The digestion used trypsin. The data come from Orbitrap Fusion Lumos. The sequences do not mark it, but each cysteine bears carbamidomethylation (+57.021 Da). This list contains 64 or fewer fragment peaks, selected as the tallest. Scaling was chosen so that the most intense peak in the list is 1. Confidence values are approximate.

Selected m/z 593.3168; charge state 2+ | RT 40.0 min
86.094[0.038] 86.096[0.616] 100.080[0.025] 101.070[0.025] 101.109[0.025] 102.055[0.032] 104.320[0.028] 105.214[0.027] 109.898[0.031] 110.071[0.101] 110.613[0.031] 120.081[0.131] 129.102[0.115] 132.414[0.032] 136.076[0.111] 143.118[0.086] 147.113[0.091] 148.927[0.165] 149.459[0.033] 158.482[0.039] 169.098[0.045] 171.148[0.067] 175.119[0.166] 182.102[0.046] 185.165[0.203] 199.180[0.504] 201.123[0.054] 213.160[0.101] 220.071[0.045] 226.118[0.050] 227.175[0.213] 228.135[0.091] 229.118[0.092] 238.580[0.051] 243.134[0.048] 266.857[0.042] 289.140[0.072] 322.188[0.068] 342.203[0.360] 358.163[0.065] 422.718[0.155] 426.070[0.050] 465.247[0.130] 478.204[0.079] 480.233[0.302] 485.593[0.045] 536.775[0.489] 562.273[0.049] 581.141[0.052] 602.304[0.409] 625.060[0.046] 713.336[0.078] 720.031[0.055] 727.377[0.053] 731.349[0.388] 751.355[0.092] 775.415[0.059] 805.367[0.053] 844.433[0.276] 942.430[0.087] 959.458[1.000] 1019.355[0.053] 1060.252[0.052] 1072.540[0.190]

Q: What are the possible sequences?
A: ILDLEHE[Methyl]FR (prob. 90%)

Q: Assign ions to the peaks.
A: y7 at 959.458, imm. L/I at 86.096, a2 at 199.180, y8++ at 536.775, y4 at 602.304, y5 at 731.349, b3 at 342.203, y7++ at 480.233, y6 at 844.433, b2 at 227.175, y8 at 1072.540, y1 at 175.119, y6++ at 422.718, imm. F at 120.081, y3 at 465.247, imm. H at 110.071, internal LD at 229.118, y7-NH3 at 942.430, y5-H2O at 713.336, y2 at 322.188, internal DLE at 358.163, internal LD-CO at 201.123, internal LE at 243.134, imm. E at 102.055